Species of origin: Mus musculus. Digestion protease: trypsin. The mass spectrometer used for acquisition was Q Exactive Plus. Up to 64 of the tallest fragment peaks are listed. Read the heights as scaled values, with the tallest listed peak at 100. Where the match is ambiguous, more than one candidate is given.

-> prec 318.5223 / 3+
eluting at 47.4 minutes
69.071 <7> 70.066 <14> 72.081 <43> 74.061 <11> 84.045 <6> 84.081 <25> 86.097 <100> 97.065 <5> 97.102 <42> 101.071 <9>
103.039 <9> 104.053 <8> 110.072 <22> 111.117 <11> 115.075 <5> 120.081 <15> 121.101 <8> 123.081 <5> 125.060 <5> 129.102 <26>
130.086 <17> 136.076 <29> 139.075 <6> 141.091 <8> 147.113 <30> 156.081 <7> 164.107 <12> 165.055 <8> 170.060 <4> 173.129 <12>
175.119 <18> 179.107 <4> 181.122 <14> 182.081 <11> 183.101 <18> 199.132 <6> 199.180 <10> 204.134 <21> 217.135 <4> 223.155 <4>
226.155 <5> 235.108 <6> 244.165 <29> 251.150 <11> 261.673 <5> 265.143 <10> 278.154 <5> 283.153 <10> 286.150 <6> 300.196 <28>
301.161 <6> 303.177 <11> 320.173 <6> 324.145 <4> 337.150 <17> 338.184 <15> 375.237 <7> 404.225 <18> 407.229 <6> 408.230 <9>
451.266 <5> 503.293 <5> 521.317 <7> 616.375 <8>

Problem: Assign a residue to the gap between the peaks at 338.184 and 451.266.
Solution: The difference is 113.082, which corresponds to leucine or isoleucine (L/I), residue mass 113.084.

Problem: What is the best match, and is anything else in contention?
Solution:
1) SIHLVTQR (prob. 99%)

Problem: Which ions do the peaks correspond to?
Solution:
175.119 y1
303.177 y2
404.225 y3
503.293 y4
616.375 y5
338.184 b3
451.266 b4
286.150 y2-NH3
320.173 b3-H2O
173.129 a2
72.081 immonium V
74.061 immonium T
84.045 immonium Q-NH3
86.097 immonium L/I
101.071 immonium Q
110.072 immonium H

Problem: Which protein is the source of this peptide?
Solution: Ral GTPase-activating protein subunit beta (Ralgapb, Q8BQZ4), residues 751 to 758.

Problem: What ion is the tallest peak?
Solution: Identity of m/z 86.097: immonium L/I - the immonium ion of leucine or isoleucine.

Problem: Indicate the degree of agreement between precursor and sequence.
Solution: Theoretical m/z 318.5224; mass error -0.4 ppm.

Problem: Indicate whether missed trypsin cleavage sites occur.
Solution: None were missed.